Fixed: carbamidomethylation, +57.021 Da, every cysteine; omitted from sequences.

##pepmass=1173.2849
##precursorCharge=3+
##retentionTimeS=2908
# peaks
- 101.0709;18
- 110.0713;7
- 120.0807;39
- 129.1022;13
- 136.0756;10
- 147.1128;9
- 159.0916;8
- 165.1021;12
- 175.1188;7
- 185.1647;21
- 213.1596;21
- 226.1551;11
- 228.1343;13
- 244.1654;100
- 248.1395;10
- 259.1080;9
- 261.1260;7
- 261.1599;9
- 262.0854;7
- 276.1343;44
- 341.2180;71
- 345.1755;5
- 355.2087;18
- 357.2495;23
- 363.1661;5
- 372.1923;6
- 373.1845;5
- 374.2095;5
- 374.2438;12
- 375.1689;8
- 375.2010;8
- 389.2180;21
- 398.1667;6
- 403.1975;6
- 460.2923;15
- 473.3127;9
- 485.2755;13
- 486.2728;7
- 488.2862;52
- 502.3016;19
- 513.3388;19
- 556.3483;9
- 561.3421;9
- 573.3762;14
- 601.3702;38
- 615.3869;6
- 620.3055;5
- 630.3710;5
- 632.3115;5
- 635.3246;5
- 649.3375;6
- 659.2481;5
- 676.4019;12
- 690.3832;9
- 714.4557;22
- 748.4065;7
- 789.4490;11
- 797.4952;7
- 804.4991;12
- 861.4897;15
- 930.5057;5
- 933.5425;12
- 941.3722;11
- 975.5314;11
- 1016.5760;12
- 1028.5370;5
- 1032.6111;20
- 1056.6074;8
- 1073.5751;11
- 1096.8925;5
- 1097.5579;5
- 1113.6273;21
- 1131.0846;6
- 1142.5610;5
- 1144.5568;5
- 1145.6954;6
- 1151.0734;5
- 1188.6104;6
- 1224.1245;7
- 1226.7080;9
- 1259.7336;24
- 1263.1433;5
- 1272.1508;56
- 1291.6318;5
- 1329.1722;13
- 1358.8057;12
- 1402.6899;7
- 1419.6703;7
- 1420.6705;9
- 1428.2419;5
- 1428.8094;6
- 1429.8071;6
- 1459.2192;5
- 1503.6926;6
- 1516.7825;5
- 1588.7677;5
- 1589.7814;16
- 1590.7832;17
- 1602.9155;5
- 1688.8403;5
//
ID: LVQFLLM[Oxidation]NPANDGGQWDMLVNIVEKYGVIPK
Confidence: very strong, 99%
Molecular formula: C161H253N39O45S2
Precursor error: +5.1 ppm
Bond coverage: 21 of 30
Protein: Bleomycin hydrolase (BLMH, Q13867)
Location: 132-162
Neutral mass: 3516.833 Da
Marked peaks: 101.07 (immonium Q); 120.08 (immonium F); 129.10 (y1-H2O); 136.08 (immonium Y); 147.11 (y1); 159.09 (immonium W); 185.16 (a2); 213.16 (b2); 226.16 (y2-H2O); 228.13 (int. VQ); 244.17 (y2); 248.14 (int. QF-CO); 261.13 (int. LM[Oxidation]); 261.16 (int. FL); 262.09 (int. M[Oxidation]N); 276.13 (int. QF); 341.22 (b3); 357.25 (y3); 374.21 (int. LLM[Oxidation]); 374.24 (int. FLL); 375.17 (int. LM[Oxidation]N); 375.20 (int. VQF); 389.22 (int. QFL); 398.17 (int. PAND); 460.29 (a4); 488.29 (b4); 502.30 (int. QFLL); 513.34 (y5); 573.38 (a5); 601.37 (b5); 630.37 (y11++); 676.40 (y6); 714.46 (b6); 797.50 (b7-CH4SO); 804.50 (y7); 861.49 (b7); 933.54 (y8); 975.53 (b8); 1032.61 (y9); 1073.58 (y19++); 1131.08 (y20++); 1145.70 (y10); 1259.73 (y11); 1263.14 (y23-H2O++); 1272.15 (y23++); 1329.17 (y24++); 1358.81 (y12); 1402.69 (y25++); 1459.22 (y26++); 1602.92 (y14)

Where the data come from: Origin (species): Homo sapiens. Conditions of this sample: clinical group: histologically normal; time: fetal; material: ovary; extract: basic reversed-phase peptide fractionation; method: basic reversed-phase fractionation, LTQ Orbitrap Velos; fraction: 04. The digestion used trypsin. The peptide ions were fragmented by HCD.